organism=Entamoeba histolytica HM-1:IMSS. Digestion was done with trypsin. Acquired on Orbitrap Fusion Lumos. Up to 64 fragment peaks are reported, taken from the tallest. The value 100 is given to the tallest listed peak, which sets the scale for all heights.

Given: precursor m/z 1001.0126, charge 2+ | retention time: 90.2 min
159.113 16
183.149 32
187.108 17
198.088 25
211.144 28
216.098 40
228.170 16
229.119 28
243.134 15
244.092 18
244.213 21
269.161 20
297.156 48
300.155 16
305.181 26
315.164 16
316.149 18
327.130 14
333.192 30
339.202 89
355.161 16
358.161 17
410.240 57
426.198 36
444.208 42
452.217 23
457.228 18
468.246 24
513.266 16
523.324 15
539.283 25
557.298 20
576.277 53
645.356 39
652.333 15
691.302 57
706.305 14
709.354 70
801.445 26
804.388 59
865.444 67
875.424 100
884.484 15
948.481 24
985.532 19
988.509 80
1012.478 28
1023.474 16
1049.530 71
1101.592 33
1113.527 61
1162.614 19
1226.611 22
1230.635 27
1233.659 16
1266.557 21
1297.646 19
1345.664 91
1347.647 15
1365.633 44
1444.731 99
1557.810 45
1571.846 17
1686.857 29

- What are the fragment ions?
  875.424  y7
1444.731  y12
1345.664  y11
988.509  y8
804.388  y6
691.302  y5
576.277  y4
297.156  b4-18
1557.810  y13
444.208  b5
216.098  b3
426.198  b5-18
1101.592  y9
333.192  y2
1686.857  y14
1230.635  y10
539.283  b6-18
198.088  b3-18
557.298  b6
244.092  internal NE
316.149  internal SVE
457.228  internal EIVD
187.108  internal SV
358.161  internal DEI
315.164  b4
159.113  internal SV-28
243.134  internal EI

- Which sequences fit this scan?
    GASVEIVDEILALDNEWK 0.99
Looks chimeric with: LDASGDFFGLENVPLQAITM[Oxidation]GVGSIM[Oxidation]SAK (3+, m/z 1000.83): b2 229.119, b3 300.155, y3 305.181, y4 452.217, y6 652.333, b7 706.305, y7 709.354, y9 865.444, y10 1012.478, b10 1023.474, y11 1113.527, y12 1226.611, b12 1266.557, y13 1297.646, b13 1365.633